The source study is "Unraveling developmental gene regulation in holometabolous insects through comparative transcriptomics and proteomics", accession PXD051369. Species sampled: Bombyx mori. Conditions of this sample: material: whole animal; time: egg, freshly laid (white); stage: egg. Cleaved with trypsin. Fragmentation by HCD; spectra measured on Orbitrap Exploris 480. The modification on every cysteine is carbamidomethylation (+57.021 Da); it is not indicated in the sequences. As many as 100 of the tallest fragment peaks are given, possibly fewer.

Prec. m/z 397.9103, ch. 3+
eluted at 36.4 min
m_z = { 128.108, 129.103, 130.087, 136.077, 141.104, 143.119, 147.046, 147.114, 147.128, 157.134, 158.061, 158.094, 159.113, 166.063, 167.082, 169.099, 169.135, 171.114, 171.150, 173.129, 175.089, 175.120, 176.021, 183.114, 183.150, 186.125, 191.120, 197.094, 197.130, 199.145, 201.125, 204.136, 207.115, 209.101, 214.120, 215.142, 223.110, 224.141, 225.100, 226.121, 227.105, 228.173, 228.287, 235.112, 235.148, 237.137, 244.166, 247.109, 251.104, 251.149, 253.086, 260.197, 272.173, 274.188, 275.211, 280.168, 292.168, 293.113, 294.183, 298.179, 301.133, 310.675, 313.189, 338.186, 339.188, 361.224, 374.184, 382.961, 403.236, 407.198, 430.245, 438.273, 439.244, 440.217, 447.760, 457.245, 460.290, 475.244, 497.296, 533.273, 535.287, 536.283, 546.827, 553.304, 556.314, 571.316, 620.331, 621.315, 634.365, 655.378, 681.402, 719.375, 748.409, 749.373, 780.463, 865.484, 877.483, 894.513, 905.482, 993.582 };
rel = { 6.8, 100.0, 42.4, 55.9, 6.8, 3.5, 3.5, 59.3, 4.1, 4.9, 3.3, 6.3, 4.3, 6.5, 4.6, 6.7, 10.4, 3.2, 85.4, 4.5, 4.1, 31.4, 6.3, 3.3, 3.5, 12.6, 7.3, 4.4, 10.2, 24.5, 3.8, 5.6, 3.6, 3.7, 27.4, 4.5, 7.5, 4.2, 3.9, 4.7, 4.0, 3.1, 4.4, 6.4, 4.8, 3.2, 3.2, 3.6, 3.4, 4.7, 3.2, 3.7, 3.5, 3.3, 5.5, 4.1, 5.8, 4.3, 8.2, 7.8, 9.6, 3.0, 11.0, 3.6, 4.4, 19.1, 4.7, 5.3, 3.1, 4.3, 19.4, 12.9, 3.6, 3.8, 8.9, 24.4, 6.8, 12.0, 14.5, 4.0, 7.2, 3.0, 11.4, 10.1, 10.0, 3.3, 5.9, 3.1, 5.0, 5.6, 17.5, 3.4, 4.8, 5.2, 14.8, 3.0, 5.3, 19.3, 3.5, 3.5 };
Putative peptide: VVVNVKDYKK
P(correct): 99%
Close rivals: none close
Modifications: none
Share of listed intensity explained: 54%
Bond coverage: 9 of 9
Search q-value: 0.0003
Protein match: SHSP domain-containing protein (A0A8R2LV58)
Measured neutral mass: 1190.709 Da
Peak annotations: 129.103 [y1-H2O] | 130.087 [y1-NH3] | 136.077 [imm Y] | 147.114 [y1] | 171.150 [a2] | 199.145 [b2] | 275.211 [y2] | 313.189 [int VVN] | 407.198 [int KDY] | 438.273 [y3] | 439.244 [y7-NH3^2+] | 447.760 [y7^2+] | 457.245 [int NVKD] | 497.296 [y8^2+] | 535.287 [y4-H2O] | 536.283 [y4-NH3] | 546.827 [y9^2+] | 553.304 [y4] | 681.402 [y5] | 780.463 [y6] | 877.483 [y7-NH3] | 894.513 [y7] | 993.582 [y8]